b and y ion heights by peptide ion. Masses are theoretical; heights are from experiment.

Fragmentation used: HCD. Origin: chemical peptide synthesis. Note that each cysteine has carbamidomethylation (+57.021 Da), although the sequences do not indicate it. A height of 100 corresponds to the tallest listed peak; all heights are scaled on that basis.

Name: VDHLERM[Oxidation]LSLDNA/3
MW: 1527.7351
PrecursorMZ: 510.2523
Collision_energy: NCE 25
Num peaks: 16
204.10 8 y2
215.10 2 b2
319.12 1 y3
352.16 9 b3
375.70 1 b6^2
449.22 9 b7^2
465.25 4 b4
505.76 26 b8^2
549.27 93 b9^2
594.29 3 b5
605.82 25 b10^2
663.33 100 b11^2
720.35 38 b12^2
750.39 1 b6
1010.51 2 b8
1097.54 2 b9

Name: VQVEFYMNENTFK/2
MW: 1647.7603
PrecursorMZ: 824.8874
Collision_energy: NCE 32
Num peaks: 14
147.11 5 y1
228.13 100 b2
294.18 6 y2
327.20 16 b3
395.23 7 y3
456.25 6 b4
509.27 13 y4
638.31 9 y5
752.36 18 y6
883.40 26 y7
1046.46 30 y8
1193.53 29 y9
1322.57 27 y10
1421.64 32 y11

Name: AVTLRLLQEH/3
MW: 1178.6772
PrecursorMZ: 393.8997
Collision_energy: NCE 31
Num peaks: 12
156.08 100 y1
171.11 15 b2
285.12 9 y2
398.23 3 y6^2
413.18 3 y3
454.77 8 y7^2
505.29 73 y8^2
526.26 2 y4
554.83 7 y9^2
639.35 2 y5
795.45 2 y6
908.53 1 y7

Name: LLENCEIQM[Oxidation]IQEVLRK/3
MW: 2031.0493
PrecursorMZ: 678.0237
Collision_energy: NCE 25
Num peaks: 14
227.18 24 b2
356.22 5 b3
416.30 1 y3
470.26 2 b4
516.80 1 y8^2
580.83 4 y9^2
637.37 4 y10^2
701.89 8 y11^2
759.33 2 b6
772.47 2 y6
781.91 11 y12^2
838.93 33 y13^2
903.45 100 y14^2
959.99 13 y15^2